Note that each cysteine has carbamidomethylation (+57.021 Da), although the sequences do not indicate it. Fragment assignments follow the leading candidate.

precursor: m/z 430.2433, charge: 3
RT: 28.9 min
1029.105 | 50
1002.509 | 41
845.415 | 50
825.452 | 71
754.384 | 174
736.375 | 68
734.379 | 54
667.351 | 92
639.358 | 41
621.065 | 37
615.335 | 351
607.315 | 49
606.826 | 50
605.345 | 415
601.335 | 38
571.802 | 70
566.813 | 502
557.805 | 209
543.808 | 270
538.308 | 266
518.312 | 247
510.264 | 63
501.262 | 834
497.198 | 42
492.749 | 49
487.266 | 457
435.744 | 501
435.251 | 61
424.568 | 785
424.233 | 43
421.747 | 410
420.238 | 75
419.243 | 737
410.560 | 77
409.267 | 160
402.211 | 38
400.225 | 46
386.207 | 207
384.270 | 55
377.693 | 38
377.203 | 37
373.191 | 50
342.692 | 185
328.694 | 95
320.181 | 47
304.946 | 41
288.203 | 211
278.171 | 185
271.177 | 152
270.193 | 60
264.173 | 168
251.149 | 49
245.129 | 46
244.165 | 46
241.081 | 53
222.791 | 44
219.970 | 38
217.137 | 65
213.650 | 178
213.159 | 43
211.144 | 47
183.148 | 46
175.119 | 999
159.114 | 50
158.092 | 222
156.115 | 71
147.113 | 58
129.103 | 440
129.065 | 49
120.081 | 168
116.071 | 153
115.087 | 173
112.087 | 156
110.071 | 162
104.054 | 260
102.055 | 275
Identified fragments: 175.12 (y1); 288.20 (y2); 419.24 (y3); 518.31 (y4); 605.35 (y5); 342.69 (b5^2+); 386.21 (b6^2+); 435.74 (b7^2+); 501.26 (b8^2+); 557.81 (b9^2+); 158.09 (y1-17); 270.19 (y2-18); 271.18 (y2-17); 402.21 (y3-17); 251.15 (y4-17^2+); 667.35 (b5-17); 754.38 (b6-17); 377.20 (b6-18^2+); 377.69 (b6-17^2+); 492.75 (b8-17^2+); 424.57 (precursor-17^3+); 217.14 (int. MI-28); 245.13 (int. MI); 104.05 (imm M); 112.09 (imm R-17)
Leading candidate: ILDRWSVMIR (95%)
Molecular formula: C58H97N17O14S
Mass error: -3.2 ppm
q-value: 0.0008
From protein: Diacylglycerol kinase kappa (DGKK, Q5KSL6)
Residues: 612-621
Measured neutral mass: 1287.708 Da

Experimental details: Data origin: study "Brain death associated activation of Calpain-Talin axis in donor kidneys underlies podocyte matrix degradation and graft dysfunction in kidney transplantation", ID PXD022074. The analysed material came from Homo sapiens. The sample: run type: fraction series; material: kidney cortex biopsy, pooled; fraction: gel slice 16. Digestion was done with trypsin. MS instrument: Q Exactive HF.